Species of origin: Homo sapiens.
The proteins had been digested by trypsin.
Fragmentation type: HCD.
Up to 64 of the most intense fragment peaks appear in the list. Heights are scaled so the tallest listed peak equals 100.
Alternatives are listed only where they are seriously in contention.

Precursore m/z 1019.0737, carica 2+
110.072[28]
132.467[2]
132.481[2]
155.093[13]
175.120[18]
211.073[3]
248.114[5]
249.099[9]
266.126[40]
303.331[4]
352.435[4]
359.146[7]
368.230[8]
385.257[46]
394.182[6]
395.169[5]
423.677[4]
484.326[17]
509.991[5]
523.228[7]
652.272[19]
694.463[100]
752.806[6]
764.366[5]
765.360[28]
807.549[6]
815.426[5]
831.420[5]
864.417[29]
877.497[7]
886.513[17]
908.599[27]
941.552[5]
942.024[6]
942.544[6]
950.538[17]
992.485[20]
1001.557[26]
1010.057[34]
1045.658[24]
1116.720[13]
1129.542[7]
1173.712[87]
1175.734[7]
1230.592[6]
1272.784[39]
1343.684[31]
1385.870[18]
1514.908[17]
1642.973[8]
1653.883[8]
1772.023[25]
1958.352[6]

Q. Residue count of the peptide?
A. It contains 18 residues.

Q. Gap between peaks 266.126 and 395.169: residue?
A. Gap of 129.043 observed, consistent with residue mass 129.043 for glutamine (Q) with deamidation.

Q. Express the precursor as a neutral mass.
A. The calculation (m/z − 1.00728) × 2 returns 2036.133 Da.

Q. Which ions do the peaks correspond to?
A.
y_1+ +R	175.120
y_3+ +PL	385.257
y_4+ +V	484.326
y_6+ +PL	694.463
y_7+ +I	807.549
y_8+ +T	908.599
y_9+ +H	1045.658
y_11+ +GA	1173.712
y_12+ +V	1272.784
y_13+ +L	1385.870
y_14+ +E	1514.908
y_15+ +Q	1642.973
y_16+ +Q(deam)	1772.023
y_16++	886.513
y_17++ +Q	950.538
b_2+ +HQ	266.126
b_3+ +Q(deam)	395.169
b_4+ +Q	523.228
b_5+ +E	652.272
b_6+ +L	765.360
b_7+ +V	864.417
b_9+ +GA	992.485
b_10+ +H	1129.542
b_11+ +T	1230.592
b_12+ +I	1343.684
y_3-NH3+	368.230
y_16-H2O++	877.497
y_17-NH3++	942.024
b_2-H2O+	248.114
b_2-NH3+	249.099
precursor-H2O++	1010.057
imm. H	110.072

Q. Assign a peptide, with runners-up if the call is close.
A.
* HQQ(deam)QELVGAHTIPLVPLR 95%